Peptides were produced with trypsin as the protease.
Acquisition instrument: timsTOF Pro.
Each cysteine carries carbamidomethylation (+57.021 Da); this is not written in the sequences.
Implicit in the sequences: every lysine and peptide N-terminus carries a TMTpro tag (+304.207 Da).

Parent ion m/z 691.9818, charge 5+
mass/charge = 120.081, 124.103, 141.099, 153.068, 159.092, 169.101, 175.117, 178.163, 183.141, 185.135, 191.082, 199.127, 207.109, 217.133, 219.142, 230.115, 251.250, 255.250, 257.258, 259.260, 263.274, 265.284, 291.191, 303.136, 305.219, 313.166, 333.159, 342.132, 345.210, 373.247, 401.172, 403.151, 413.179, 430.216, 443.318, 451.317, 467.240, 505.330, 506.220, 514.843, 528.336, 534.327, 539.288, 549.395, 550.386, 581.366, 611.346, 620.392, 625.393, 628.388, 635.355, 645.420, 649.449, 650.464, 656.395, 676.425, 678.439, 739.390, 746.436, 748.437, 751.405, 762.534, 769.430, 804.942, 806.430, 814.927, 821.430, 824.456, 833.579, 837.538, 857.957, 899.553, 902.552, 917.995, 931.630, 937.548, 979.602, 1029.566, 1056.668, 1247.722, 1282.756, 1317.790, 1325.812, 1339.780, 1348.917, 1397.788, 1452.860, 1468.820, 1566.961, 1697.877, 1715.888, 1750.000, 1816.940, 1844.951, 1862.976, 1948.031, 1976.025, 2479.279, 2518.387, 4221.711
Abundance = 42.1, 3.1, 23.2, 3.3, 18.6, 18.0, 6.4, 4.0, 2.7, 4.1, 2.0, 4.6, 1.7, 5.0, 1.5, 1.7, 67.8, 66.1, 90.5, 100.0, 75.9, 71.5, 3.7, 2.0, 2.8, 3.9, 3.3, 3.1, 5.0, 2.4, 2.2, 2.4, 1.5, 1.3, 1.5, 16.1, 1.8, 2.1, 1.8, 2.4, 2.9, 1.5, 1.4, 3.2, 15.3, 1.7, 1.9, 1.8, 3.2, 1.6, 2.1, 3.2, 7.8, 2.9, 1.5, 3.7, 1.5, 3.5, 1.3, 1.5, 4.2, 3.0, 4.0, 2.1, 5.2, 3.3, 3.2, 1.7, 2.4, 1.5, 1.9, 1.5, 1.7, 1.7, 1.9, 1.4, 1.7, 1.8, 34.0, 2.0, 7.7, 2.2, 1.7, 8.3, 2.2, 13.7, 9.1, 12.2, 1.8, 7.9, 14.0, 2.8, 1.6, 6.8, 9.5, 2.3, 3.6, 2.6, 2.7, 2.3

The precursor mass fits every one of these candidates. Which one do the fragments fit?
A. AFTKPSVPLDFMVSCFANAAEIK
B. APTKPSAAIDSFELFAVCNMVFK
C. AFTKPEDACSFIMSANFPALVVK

Option C, AFTKPEDACSFIMSANFPALVVK.

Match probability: 99%
Fragment matches: 120.081 [imm. F] | 451.317 [y1+] | 550.386 [y2+] | 649.449 [y3+] | 762.534 [y4+] | 806.430 [b9-NH3++] | 814.927 [b9++] | 833.579 [y5+] | 1056.668 [b4+] | 1282.756 [b6+] | 1397.788 [b7+] | 1468.820 [b8+] | 1697.877 [b10-H2O+] | 1715.888 [b10+] | 1844.951 [b11-H2O+] | 1862.976 [b11+] | 1948.031 [a12+] | 1976.025 [b12+]